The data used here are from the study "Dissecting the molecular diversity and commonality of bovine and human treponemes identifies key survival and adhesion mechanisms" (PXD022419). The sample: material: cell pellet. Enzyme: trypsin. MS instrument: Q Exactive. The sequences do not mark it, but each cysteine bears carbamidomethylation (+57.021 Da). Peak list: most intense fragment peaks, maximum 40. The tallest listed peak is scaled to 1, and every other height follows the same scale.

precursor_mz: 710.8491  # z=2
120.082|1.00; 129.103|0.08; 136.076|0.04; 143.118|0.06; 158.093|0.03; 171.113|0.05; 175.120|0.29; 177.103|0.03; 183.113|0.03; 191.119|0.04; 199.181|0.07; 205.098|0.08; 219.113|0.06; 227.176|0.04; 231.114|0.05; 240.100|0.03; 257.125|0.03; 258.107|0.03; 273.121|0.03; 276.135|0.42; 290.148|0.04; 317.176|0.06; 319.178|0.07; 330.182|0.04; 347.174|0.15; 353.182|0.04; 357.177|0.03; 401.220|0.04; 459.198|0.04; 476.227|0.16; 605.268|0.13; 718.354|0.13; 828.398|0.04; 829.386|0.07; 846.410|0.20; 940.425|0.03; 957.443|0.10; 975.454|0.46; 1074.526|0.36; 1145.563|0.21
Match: AGFAVEQLEWDR, near certain, 99%
Molecular formula: C64H93N17O20 | Theoretical neutral mass: 1419.6783 Da | Error: +3.8 ppm | Intensity explained: 89% | Cleavages seen: 9 of 11 | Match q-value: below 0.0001 | Observed mass: 1419.684 Da | Residues the ladder does not order: A1-F3
Interpreted peaks:
120.082|1.00 [F immonium]; 129.103|0.08 [n/a]; 136.076|0.04 [n/a]; 143.118|0.06 [int AV-CO]; 158.093|0.03 [y1-NH3]; 171.113|0.05 [int AV]; 175.120|0.29 [y1]; 177.103|0.03 [int GF-CO]; 183.113|0.03 [n/a]; 191.119|0.04 [int FA-CO]; 199.181|0.07 [n/a]; 205.098|0.08 [int GF]; 219.113|0.06 [int FA]; 227.176|0.04 [n/a]; 231.114|0.05 [n/a]; 240.100|0.03 [int EQ-H2O]; 257.125|0.03 [n/a]; 258.107|0.03 [int EQ]; 273.121|0.03 [y2-NH3]; 276.135|0.42 [b3]; 290.148|0.04 [y2]; 317.176|0.06 [n/a]; 319.178|0.07 [a4]; 330.182|0.04 [n/a]; 347.174|0.15 [b4]; 353.182|0.04 [n/a]; 357.177|0.03 [int VEQ]; 401.220|0.04 [n/a]; 459.198|0.04 [y3-NH3]; 476.227|0.16 [y3]; 605.268|0.13 [y4]; 718.354|0.13 [y5]; 828.398|0.04 [y6-H2O]; 829.386|0.07 [y6-NH3]; 846.410|0.20 [y6]; 940.425|0.03 [n/a]; 957.443|0.10 [y7-H2O]; 975.454|0.46 [y7]; 1074.526|0.36 [y8]; 1145.563|0.21 [y9]